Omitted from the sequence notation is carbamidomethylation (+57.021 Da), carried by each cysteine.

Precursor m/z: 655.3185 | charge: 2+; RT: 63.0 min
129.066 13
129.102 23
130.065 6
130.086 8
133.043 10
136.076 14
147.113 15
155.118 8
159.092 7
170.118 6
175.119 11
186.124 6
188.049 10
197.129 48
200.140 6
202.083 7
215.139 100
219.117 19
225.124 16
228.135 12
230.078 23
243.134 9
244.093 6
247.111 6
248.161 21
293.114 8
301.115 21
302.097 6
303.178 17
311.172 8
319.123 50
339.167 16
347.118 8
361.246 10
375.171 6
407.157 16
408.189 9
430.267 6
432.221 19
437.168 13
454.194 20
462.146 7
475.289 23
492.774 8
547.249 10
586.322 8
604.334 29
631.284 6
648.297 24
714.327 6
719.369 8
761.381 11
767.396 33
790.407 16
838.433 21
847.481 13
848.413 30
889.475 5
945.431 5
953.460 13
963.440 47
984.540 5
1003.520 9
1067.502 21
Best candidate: EINDAYENLTK
Certainty: 99%
Modifications: none
Formula: C56H88N14O22
Monoisotopic mass: 1308.6198 Da
Precursor error: +2.0 ppm
Organism: Fusobacterium nucleatum
Measured neutral mass: 1308.622 Da
Fragment annotation:
129.102,y1-18
130.086,y1-17
136.076,Y immonium
147.113,y1
215.139,a2
225.124,b2-18
243.134,b2
248.161,y2
301.115,internal NDA
339.167,b3-18
361.246,y3
407.157,internal YEN
454.194,b4-18
475.289,y4
586.322,y5-18
604.334,y5
767.396,y6
838.433,y7
953.460,y8
1067.502,y9
Looks chimeric with: CWDSLTDEQR, charge 2, m/z 655.28; its peaks: y1 175.119, y2 303.178, b2 347.118, y3 432.221, b3 462.146, y4 547.249, y5 648.297, y6 761.381, y7 848.413, y8 963.440

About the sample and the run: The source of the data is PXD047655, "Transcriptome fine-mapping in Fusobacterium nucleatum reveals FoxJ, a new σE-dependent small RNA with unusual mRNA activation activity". Origin (species): Fusobacterium nucleatum subsp. nucleatum ATCC 23726. The study maps transcript 5' and 3' ends in Fusobacterium nucleatum and characterises FoxJ, a sigma E-dependent small RNA. Proteomics compared cells overexpressing FoxJ from a plasmid with empty-plasmid controls, by analysis of an excised SDS gel band and by label-free total proteome analysis. Sample conditions: strain: ATCC 23726; material: cells; genome: NZ_CP028109.1. The proteins underwent trypsin digestion. The peptide ions were fragmented by HCD; the mass spectrometer was Orbitrap Fusion.